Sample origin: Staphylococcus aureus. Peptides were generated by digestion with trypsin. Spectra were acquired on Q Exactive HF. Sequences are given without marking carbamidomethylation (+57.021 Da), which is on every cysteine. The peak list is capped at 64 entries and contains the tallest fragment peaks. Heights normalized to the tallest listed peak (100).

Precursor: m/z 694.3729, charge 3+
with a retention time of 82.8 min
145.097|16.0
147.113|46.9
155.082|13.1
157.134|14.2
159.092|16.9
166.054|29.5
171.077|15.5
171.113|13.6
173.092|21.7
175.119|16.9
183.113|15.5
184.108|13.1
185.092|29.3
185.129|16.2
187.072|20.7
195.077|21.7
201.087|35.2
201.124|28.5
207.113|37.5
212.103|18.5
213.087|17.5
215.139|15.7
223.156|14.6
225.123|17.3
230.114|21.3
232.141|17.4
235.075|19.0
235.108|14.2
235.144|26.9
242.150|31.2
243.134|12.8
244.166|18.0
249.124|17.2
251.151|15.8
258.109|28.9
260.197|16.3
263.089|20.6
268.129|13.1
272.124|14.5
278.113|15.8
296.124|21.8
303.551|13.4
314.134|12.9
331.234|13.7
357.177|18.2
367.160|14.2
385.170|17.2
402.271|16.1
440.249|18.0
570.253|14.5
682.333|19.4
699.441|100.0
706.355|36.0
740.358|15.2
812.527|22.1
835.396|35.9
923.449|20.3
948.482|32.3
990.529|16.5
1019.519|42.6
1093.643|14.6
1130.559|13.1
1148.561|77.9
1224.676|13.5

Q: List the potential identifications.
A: QTTAGEIGVMSGHIPTVAALK (99%)

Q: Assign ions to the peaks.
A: 147.113 -> y1 | 260.197 -> y2 | 331.234 -> y3 | 402.271 -> y4 | 699.441 -> y7 | 812.527 -> y8 | 1093.643 -> y11 | 1224.676 -> y12 | 230.114 -> b2 | 212.103 -> b2-H2O | 213.087 -> b2-NH3 | 314.134 -> b3-NH3 | 385.170 -> b4-NH3 | 570.253 -> b6-H2O | 242.150 -> internal VAA | 258.109 -> internal AGE | 357.177 -> internal GEIG | 440.249 -> internal PTVAA